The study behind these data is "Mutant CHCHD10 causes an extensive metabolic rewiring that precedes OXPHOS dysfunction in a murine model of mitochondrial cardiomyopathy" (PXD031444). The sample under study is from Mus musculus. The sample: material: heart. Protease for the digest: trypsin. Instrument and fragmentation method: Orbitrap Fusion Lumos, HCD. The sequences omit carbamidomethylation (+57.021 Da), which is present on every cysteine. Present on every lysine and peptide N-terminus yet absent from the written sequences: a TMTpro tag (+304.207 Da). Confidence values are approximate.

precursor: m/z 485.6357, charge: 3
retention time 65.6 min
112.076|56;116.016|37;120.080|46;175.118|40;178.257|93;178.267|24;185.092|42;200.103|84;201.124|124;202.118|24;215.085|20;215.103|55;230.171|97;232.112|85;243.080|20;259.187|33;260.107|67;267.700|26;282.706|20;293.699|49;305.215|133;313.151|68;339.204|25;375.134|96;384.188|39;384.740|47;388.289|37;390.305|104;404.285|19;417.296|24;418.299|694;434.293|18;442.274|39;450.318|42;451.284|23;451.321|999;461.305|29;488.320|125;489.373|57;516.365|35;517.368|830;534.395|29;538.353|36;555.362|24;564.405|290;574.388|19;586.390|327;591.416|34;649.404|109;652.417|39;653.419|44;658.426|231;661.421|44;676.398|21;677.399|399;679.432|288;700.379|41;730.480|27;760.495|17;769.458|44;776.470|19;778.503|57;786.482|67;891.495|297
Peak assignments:
ion	m/z
y1 +K	451.32
y2 +I	564.41
y2^2+	282.71
y3 +D	679.43
y4 +V	778.50
b1 +L	418.30
b2 +V	517.37
b3 +C	677.40
b4 +V	776.47
b5 +D	891.50
y1-17	434.29
y3-18	661.42
y4-18	760.50
a1	390.31
a2	489.37
a3	649.40
int VD	215.10
int VC-28	232.11
int VC	260.11
int CVD	375.13
intact tag	305.22
Best hit: LVCVDIK
Confidence: 0.99
Monoisotopic mass: 1453.8824 Da | Precursor mass error: +2.0 ppm | Protein: Integrin alpha-7 (Itga7, Q61738) | Position in protein: 544-550 | Species: Mus musculus | Measured neutral mass: 1453.885 Da | Order not fixed by the main ion series: none